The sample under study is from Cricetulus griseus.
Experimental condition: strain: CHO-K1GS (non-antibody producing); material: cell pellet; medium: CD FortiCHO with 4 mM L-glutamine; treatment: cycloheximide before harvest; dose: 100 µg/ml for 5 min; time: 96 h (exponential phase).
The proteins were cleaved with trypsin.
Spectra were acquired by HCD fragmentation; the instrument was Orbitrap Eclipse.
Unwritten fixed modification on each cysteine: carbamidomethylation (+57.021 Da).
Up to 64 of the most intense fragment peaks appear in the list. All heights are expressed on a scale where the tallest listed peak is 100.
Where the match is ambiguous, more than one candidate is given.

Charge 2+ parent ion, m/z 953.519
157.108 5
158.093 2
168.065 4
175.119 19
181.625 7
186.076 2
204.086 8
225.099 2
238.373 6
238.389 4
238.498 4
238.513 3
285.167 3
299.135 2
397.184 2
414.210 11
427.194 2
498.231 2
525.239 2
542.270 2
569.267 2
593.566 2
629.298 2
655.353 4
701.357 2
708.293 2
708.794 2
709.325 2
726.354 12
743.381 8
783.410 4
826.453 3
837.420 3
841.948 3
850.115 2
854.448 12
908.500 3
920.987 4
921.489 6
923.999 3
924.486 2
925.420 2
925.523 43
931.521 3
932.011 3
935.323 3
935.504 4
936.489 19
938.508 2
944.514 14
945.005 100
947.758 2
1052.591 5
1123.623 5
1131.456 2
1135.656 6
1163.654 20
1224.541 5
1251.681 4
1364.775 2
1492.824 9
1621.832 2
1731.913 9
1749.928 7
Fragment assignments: 175.119 = y1 | 743.381 = y7 | 1052.591 = y10 | 1123.623 = y11 | 1251.681 = y12 | 1364.775 = y13 | 1492.824 = y14 | 1749.928 = y16 | 285.167 = b2 | 414.210 = b3 | 542.270 = b4 | 655.353 = b5 | 783.410 = b6 | 854.448 = b7 | 1163.654 = b10 | 1731.913 = b16 | 157.108 = y1-H2O | 158.093 = y1-NH3 | 629.298 = y6-NH3 | 726.354 = y7-NH3 | 397.184 = b3-NH3 | 525.239 = b4-NH3 | 837.420 = b7-NH3 | 935.504 = b8-H2O | 936.489 = b8-NH3 | 826.453 = a7 | 1135.656 = a10 | 944.514 = parent-H2O 2+ | 945.005 = parent-NH3 2+ | 299.135 = int. PNS | 427.194 = int. PNSQ | 498.231 = int. PNSQA | 569.267 = int. PNSQAA
Top candidate: RQEQIQAVPIPNSQAAR (almost certain)
Elemental formula: C80H136N28O26
Intensity explained: 69%
Measured neutral mass: 1905.023 Da
Order not fixed by the main ion series: V8-I10, P11-A16